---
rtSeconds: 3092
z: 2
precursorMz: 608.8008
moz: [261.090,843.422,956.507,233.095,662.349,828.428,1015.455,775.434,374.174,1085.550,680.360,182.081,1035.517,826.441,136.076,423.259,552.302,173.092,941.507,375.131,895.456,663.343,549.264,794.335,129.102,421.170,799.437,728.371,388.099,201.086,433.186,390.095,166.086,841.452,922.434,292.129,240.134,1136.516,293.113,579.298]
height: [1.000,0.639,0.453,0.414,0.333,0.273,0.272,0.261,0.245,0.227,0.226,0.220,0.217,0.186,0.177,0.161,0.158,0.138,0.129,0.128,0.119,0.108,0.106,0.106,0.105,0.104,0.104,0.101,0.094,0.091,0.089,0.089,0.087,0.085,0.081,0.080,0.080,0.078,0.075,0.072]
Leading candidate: MEIYQEKLY
ID confidence: 99%
Calculated monoisotopic mass: 1215.5846 Da
Share of listed intensity explained: 64%
Cleavages seen: 8 of 8
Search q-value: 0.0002
Protein: Stalled ribosome sensor GCN1 (GCN1, Q92616)
Protein positions: 1202-1210
Neutral mass: 1215.587 Da
Interpreted peaks: 136.076 -> imm. Y | 182.081 -> y1+ | 233.095 -> a2+ | 261.090 -> b2+ | 292.129 -> internal-YQ | 374.174 -> b3+ | 421.170 -> internal-YQE | 423.259 -> y3+ | 549.264 -> internal-YQEK | 552.302 -> y4+ | 662.349 -> y5-H2O+ | 680.360 -> y5+ | 794.335 -> b6+ | 843.422 -> y6+ | 922.434 -> b7+ | 956.507 -> y7+ | 1035.517 -> b8+ | 1085.550 -> y8+

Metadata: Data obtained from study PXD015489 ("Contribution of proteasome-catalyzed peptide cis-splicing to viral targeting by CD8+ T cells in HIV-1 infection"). Source species: Homo sapiens. Recorded for this sample: strain: C8166; material: T cell line cells; treatment: HIV-1 IIIB infection; extract: HLA class I-bound peptides (W6/32 immunoprecipitation). No digest: the peptides were measured without adding a protease. The instrument was Orbitrap Fusion Lumos.